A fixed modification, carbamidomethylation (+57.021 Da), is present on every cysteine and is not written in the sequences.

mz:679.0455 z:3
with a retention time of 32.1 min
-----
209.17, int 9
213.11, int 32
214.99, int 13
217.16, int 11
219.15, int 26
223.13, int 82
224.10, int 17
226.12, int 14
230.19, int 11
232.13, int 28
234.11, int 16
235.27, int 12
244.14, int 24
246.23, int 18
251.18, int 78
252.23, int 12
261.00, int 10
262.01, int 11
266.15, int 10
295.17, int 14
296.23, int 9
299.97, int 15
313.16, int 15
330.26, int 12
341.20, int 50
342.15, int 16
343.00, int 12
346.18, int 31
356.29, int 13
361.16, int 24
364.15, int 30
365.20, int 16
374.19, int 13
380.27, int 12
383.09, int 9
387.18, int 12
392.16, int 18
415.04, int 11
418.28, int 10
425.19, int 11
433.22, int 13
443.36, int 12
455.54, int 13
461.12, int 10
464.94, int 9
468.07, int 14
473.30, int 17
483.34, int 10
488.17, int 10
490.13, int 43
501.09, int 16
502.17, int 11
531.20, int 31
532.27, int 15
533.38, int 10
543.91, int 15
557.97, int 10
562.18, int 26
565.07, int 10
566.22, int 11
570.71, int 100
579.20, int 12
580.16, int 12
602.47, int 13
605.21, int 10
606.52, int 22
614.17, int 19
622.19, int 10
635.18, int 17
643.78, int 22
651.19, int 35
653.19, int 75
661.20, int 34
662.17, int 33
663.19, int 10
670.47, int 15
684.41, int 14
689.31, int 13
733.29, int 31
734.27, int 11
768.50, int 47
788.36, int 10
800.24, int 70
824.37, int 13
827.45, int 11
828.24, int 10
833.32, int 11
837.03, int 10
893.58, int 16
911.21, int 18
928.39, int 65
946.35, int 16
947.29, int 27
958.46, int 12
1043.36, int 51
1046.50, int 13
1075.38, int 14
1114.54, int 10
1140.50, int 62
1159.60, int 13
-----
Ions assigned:
418.28 y4
531.20 y5 +I
733.29 y7 +SD
946.35 y9 +NV
606.52 y11++ +HQ
364.15 b3 +HIL
501.09 b4 +H
356.29 b6++ +PL
824.37 b7 +L
602.47 b10++ +HQN
313.16 y3-H2O
346.18 b3-H2O
223.13 a2
251.18 b2 or b4++
532.27 y5 isotope
734.27 y7 isotope
Top candidate: HILHPLLHQNVSDISGVR
Estimated confidence: high, 99%
Could also be: nothing close
Formula: C90H147N29O25; Precursor mass error: +1.2 ppm; Residues the ladder does not order: H1-L3, P5-L6, H8-Q9, S12-D13, S15-R18

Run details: organism=Bacillus subtilis subsp. subtilis NCIB 3610 = ATCC 6051 = DSM 10. Recorded for this sample: strain: NCIB 3610; material: pellicle biofilm cells; time: 28 h. Enzyme: trypsin. Fragmentation was carried out by HCD. Fragments were measured at unit resolution, so match them within 0.5 m/z.